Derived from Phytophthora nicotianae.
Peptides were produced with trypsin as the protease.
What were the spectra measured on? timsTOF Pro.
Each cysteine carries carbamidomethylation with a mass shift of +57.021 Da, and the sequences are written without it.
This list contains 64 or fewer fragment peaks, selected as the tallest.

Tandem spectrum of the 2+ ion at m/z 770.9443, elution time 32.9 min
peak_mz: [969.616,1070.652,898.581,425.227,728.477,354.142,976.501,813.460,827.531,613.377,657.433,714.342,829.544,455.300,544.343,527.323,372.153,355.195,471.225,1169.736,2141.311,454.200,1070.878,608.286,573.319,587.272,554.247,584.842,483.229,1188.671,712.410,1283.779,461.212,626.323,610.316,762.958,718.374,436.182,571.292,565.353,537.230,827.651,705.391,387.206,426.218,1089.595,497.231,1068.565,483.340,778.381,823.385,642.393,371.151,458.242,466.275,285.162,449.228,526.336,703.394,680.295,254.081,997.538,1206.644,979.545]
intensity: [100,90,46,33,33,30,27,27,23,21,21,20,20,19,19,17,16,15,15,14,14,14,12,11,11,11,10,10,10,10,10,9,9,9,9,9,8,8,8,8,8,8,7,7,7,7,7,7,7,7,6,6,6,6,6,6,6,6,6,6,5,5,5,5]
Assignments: b3-18 at 354.142 | b3 at 372.153 | b4-17 at 454.200 | y4-18 at 455.300 | b4 at 471.225 | y5-17 at 527.323 | y5 at 544.343 | y13^2+ at 642.393 | y6 at 657.433 | b7 at 714.342 | y7 at 728.477 | y8 at 827.531 | y9 at 898.581 | y10 at 969.616 | b10-18 at 979.545 | b10 at 997.538 | b11 at 1068.565 | y11 at 1070.652 | y12 at 1169.736 | y13 at 1283.779
Peptide: EQNVTAAVAIANIVK
Est. probability: 99%
Competing matches: none
Elemental formula: C67H117N19O22; Calculated monoisotopic mass: 1539.8621 Da; Error: +7.8 ppm; Matched intensity: 53%; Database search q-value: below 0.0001